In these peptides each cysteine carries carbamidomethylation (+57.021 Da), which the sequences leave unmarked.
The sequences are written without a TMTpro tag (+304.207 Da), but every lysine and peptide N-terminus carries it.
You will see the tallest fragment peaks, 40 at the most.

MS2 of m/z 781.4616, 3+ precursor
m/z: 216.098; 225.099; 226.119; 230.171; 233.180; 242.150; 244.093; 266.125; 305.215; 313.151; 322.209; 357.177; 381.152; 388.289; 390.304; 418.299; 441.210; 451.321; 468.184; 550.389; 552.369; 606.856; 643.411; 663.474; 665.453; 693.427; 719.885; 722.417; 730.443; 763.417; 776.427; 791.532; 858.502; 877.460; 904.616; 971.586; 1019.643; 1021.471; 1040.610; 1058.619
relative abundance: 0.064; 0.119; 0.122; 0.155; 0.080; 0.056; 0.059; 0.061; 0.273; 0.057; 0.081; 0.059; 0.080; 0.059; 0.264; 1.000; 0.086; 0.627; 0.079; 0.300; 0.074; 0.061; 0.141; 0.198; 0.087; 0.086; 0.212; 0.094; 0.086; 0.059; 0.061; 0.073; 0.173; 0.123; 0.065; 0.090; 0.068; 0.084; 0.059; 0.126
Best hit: LPQSQLSHQDLQLVK (prob. 99%)
Modifications: only the fixed ones
Chemical formula: C92[13C]14H178N24[15N]4O30
Calculated mass: 2341.3615 Da
Share of listed intensity explained: 82%
Protein match: Ribosomal protein S6 kinase alpha-1 (Rps6ka1, Q63531)
Protein's organism: Rattus norvegicus
Precursor neutral mass: 2341.363 Da
Peak identities:
int(QS)	216.098
int(SH)	225.099
int(PQ)	226.119
int(QL)	242.150
int(QD)	244.093
int(HQ)	266.125
cleaved tag	305.215
int(PQS)	313.151
int(QDL)	357.177
int(HQD)	381.152
a1	390.304
b1	418.299
int(PQSQ)	441.210
y1	451.321
int(SHQD)	468.184
y2	550.389
b3	643.411
y3	663.474
b10²⁺	719.885
b4	730.443
b11²⁺	776.427
y4	791.532
b5	858.502
y5	904.616
b6	971.586
y6	1019.643
b7-H2O	1040.610
b7	1058.619

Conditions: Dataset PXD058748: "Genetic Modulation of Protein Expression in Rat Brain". The sample originates from Rattus norvegicus. Protein cleavage by trypsin. Mass spectrometer: Orbitrap Fusion. Fragmentation method: HCD.